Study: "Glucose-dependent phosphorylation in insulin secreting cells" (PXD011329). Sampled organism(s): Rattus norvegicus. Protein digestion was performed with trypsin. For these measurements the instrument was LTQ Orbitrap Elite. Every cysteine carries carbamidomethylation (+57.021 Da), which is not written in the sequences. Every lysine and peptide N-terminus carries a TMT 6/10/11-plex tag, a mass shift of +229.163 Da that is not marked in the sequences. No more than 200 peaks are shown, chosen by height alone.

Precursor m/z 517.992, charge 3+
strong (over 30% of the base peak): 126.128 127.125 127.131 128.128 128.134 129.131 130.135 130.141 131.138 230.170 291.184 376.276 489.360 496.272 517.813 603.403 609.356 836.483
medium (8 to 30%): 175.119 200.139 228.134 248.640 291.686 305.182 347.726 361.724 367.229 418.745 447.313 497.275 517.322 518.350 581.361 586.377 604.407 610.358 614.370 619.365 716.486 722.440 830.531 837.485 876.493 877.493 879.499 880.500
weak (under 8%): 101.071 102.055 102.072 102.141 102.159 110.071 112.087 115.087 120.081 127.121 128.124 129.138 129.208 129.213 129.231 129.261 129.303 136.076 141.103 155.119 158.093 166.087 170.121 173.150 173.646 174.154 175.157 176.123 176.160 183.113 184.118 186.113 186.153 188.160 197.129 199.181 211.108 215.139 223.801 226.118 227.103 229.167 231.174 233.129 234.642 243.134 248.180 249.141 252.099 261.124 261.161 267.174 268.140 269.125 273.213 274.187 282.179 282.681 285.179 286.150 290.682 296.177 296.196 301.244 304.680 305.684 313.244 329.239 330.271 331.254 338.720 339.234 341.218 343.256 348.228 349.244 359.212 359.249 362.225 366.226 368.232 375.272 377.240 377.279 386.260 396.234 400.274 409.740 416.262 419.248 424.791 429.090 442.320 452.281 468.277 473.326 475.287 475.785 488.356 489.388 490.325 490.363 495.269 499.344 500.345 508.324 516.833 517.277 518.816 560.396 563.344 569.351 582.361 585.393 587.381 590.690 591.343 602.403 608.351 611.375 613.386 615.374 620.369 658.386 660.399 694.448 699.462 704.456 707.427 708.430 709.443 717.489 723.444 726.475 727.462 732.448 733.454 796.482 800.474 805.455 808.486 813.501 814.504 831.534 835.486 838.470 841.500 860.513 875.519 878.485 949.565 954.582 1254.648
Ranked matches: {"HEIININLK": "high"}
PTMs: only the fixed ones
Molecular formula: C65[13C]8H124N16[15N]2O18
Share of listed intensity explained: 66%
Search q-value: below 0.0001
Neutral mass: 1550.954 Da
Residues the ladder does not order: none
Ion assignments: 102.055 immonium E, 110.071 immonium H, 126.128 reporter, 127.121 reporter, 127.125 reporter, 127.131 reporter, 128.124 reporter, 128.128 reporter, 128.134 reporter, 129.131 reporter, 129.138 reporter, 130.135 reporter, 130.141 reporter, 131.138 reporter, 184.118 b1++, 200.139 int IN-CO, 215.139 int EI-CO, 228.134 int IN, 230.170 tag ion, 231.174 tag ion 13C, 243.134 int EI, 248.640 b2++, 249.141 b2++ 13C, 296.177 b3-H2O++, 305.182 b3++, 305.684 b3++ 13C, 339.234 a1, 341.218 int IIN, 359.249 y1-NH3, 361.724 b4++, 362.225 b4++ 13C, 367.229 b1, 368.232 b1 13C, 376.276 y1, 377.279 y1 13C, 409.740 b5-H2O++, 418.745 b5++, 419.248 b5++ 13C, 468.277 a2, 475.287 b6++, 475.785 b6++ 13C, 489.360 y2, 490.363 y2 13C, 496.272 b2, 497.275 b2 13C, 581.361 a3, 582.361 a3 13C, 585.393 y3-H2O, 586.377 y3-NH3, 587.381 y3-NH3 13C, 591.343 b3-H2O, 603.403 y3, 604.407 y3 13C, 609.356 b3, 610.358 b3 13C, 694.448 a4, 699.462 y4-NH3, 716.486 y4, 717.489 y4 13C, 722.440 b4, 723.444 b4 13C, 808.486 a5, 813.501 y5-NH3, 814.504 y5-NH3 13C, 830.531 y5, 831.534 y5 13C, 836.483 b5, 837.485 b5 13C, 949.565 b6